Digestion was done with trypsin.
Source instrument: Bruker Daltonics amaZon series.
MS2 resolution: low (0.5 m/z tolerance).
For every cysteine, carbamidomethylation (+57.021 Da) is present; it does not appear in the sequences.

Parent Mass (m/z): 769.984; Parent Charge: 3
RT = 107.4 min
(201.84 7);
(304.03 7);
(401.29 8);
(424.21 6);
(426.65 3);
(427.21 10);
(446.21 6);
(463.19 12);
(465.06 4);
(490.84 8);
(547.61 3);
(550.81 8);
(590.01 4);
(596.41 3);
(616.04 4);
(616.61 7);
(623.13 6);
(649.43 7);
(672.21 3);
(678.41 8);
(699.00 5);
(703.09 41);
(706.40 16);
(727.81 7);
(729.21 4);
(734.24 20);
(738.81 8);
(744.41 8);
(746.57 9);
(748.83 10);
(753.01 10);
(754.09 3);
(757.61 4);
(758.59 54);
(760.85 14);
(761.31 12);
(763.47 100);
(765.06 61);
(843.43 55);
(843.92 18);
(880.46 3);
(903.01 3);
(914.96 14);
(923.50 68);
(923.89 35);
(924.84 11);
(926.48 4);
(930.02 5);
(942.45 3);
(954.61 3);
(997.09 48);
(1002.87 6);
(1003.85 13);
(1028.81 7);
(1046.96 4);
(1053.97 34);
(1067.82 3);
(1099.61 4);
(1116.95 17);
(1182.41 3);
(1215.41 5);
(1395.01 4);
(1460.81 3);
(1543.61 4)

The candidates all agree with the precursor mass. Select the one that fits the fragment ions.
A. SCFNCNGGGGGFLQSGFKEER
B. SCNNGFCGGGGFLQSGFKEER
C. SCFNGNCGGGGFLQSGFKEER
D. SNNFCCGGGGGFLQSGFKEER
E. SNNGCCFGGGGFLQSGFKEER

D, SNNFCCGGGGGFLQSGFKEER.

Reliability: 0.99
Explained peaks:
* 304.03 = y2
* 427.21 = y7++ or y11-H2O+++
* 446.21 = b4-NH3
* 463.19 = b4
* 490.84 = y8++
* 616.04 = y17+++
* 623.13 = b5
* 649.43 = y11++
* 703.09 = y19+++
* 706.40 = y13++
* 763.47 = y15++
* 765.06 = y6 or b6-H2O
* 843.43 = y16++
* 923.50 = y17++
* 997.09 = y18++
* 1002.87 = b19++
* 1053.97 = y19++
* 1215.41 = b12
* 1543.61 = b15